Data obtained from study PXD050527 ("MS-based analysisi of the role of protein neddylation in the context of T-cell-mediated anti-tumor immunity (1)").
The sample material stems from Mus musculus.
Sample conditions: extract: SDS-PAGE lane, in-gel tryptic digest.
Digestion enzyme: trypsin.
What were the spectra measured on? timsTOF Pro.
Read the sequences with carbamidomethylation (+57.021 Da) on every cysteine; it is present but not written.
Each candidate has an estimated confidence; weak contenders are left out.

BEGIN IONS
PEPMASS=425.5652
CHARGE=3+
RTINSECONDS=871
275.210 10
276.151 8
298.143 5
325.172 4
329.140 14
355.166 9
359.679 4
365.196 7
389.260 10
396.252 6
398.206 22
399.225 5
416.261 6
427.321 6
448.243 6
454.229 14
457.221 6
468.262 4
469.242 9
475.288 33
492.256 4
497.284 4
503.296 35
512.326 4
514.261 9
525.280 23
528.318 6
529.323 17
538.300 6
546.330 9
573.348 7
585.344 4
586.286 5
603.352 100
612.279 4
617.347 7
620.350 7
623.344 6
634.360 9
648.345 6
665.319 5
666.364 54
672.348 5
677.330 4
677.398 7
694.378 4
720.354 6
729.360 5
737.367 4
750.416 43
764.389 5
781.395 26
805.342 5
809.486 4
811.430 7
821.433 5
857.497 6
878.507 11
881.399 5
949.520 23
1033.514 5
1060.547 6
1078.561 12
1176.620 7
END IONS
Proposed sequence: VPEAGAFGAAEKK (99%)
Calculated monoisotopic mass: 1273.6667 Da | Matched intensity: 42% | Cleavages seen: 8 of 12 | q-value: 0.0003 | Species: Mus musculus | Order not fixed by the main ion series: V1-P2, A4-G5, A10-E11
What each peak is:
- y2, 275.210
- internal-PEA, 298.143
- internal-PEAG, 355.166
- b5, 454.229
- y4, 475.288
- b6, 525.280
- y5-H2O, 528.318
- y5, 546.330
- y6-H2O, 585.344
- y6, 603.352
- b7, 672.348
- b8, 729.360
- y7, 750.416
- y10, 949.520
- y11-H2O, 1060.547
- y11, 1078.561